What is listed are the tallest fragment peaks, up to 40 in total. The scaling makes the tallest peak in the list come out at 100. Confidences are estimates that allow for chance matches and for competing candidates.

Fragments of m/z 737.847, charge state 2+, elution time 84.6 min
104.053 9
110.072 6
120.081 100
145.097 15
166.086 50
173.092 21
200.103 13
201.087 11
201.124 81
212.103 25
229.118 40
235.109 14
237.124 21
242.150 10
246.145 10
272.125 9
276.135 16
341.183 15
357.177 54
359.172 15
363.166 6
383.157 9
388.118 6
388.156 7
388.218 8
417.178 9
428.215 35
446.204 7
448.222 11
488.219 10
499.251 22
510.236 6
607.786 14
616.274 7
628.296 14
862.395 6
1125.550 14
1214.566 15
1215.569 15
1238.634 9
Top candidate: DLQAAEFSFQTAF
Estimated probability: 0.99
PTMs: none
Formula: C68H95N15O22
Share of listed intensity explained: 73%
Bonds covered: 8 of 12
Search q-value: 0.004
Protein match: S46 family peptidase (FUT82_12200, A0A0B7GRI3)
Observed mass: 1473.679 Da
Termini: one end was not made by the enzyme
Peak identities:
| m/z | ion |
|---|---|
| 120.081 | F immonium |
| 145.097 | internal TA-CO |
| 166.086 | y1 |
| 173.092 | internal TA |
| 200.103 | internal QA |
| 201.087 | internal AE |
| 201.124 | a2 |
| 229.118 | b2 |
| 235.109 | internal FS |
| 237.124 | y2 |
| 242.150 | internal LQ |
| 272.125 | internal AAE |
| 276.135 | internal FQ |
| 357.177 | b3 |
| 363.166 | internal SFQ |
| 428.215 | b4 |
| 448.222 | y4-H2O |
| 499.251 | b5 |
| 510.236 | internal FSFQ |
| 628.296 | b6 |
| 862.395 | b8 |

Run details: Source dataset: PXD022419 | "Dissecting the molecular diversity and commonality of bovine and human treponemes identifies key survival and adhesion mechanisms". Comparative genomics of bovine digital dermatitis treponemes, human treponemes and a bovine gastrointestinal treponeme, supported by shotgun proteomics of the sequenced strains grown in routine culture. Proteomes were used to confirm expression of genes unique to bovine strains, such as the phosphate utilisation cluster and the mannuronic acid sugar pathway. Sample details: organism: Treponema phagedenis; material: cell pellet. The protein sample was treated with trypsin for digestion. Run on Q Exactive.